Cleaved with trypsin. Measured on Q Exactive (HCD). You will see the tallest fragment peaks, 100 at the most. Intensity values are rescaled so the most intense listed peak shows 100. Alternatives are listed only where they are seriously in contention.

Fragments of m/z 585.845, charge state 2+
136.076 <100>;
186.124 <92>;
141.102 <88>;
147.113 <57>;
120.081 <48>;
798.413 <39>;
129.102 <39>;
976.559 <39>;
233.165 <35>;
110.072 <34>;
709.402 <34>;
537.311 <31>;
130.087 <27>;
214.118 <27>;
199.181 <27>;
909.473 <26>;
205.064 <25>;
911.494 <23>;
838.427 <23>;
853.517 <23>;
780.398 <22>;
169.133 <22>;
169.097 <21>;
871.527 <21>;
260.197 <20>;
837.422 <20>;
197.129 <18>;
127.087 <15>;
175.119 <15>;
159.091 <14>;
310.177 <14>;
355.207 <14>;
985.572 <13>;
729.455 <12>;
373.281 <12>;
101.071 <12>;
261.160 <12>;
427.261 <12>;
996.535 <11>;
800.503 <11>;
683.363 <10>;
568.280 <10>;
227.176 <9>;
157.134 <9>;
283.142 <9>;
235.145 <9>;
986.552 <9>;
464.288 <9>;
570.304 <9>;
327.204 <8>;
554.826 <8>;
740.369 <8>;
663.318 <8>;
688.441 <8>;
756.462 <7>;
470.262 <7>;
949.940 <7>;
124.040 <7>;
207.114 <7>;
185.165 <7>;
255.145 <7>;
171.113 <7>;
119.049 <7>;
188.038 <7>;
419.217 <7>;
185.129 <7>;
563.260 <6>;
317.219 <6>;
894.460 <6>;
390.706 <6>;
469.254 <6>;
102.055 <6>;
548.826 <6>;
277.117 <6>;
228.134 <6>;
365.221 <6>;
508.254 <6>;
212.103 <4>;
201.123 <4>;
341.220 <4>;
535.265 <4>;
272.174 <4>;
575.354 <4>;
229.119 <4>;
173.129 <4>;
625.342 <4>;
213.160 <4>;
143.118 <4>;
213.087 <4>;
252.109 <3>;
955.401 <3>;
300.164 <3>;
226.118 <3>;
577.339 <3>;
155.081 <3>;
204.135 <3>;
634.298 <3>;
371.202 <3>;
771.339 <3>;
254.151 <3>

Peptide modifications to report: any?
Yes; carbamidomethylation on K1.

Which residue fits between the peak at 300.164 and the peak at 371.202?
The residue matching the gap of 71.038 is alanine (A), residue mass 71.037.

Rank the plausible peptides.
K[Carbamidomethyl]NAAGALDLLK
Confidence: highly likely
Other possibilities: none close

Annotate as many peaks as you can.
y1: 147.113
y2: 260.197
y3: 373.281
y7: 729.455
y8: 800.503
y9: 871.527
y10: 985.572
b2: 300.164
b3: 371.202
b6: 570.304
b8: 798.413
b9: 911.494
y1-H2O: 129.102
y1-NH3: 130.087
y9-H2O: 853.517
y9-H2O++: 427.261
b2-NH3: 283.142
b8-H2O: 780.398
b8-H2O++: 390.706
b9-NH3: 894.460
a2: 272.174
parent-NH3++: 577.339